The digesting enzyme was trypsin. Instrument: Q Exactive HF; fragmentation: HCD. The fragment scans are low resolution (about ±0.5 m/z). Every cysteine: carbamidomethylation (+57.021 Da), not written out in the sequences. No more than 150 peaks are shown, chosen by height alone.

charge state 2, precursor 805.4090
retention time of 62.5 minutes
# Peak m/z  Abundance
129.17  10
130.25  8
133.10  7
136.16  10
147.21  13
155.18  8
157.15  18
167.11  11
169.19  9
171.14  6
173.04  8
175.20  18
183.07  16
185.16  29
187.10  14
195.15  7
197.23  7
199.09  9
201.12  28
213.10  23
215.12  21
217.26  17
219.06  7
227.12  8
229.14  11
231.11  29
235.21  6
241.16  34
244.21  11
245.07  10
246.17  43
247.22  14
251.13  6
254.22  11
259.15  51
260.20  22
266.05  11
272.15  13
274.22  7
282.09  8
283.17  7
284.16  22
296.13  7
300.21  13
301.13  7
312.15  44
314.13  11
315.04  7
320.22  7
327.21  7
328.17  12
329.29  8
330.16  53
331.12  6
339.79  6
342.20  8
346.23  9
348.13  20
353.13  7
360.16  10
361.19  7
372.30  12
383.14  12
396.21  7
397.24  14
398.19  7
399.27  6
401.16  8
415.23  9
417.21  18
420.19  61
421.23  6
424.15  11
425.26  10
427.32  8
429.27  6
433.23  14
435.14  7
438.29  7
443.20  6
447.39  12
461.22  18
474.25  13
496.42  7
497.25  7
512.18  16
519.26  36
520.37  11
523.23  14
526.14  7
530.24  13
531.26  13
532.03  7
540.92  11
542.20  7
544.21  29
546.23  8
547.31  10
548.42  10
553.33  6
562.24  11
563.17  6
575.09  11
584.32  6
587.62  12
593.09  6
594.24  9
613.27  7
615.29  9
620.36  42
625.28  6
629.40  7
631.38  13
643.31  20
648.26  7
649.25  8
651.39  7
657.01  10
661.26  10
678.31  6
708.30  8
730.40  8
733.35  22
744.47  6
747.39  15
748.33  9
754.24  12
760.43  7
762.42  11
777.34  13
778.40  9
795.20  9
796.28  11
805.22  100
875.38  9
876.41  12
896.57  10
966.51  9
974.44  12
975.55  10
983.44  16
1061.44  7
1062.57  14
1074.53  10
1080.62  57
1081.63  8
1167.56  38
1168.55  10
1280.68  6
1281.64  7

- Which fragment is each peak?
  147.21 -> y1, 420.19 -> y3, 519.26 -> y4, 620.36 -> y5, 733.35 -> y6, 896.57 -> y7, 983.44 -> y8, 1080.62 -> y9, 1167.56 -> y10, 1280.68 -> y11, 259.15 -> b2, 330.16 -> b3, 443.20 -> b4, 530.24 -> b5, 966.51 -> y8-NH3, 1062.57 -> y9-H2O, 241.16 -> b2-H2O, 312.15 -> b3-H2O, 512.18 -> b5-H2O, 231.11 -> a2, 415.23 -> a4, 136.16 -> imm(Y), 421.23 -> y3 M+1, 520.37 -> y4 M+1, 1081.63 -> y9 M+1, 1168.55 -> y10 M+1

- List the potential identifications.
  EEALSPSYLTVCLK, probability 0.99

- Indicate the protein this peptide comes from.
  E3 ubiquitin-protein ligase RNF213 (RNF213, Q63HN8), residues 837 to 850.

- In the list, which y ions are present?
  y1, y3, y4, y5, y6, y7, y8, y9, y10 and y11.

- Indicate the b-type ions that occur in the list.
  b2, b3, b4 and b5.

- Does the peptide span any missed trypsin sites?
  It has none.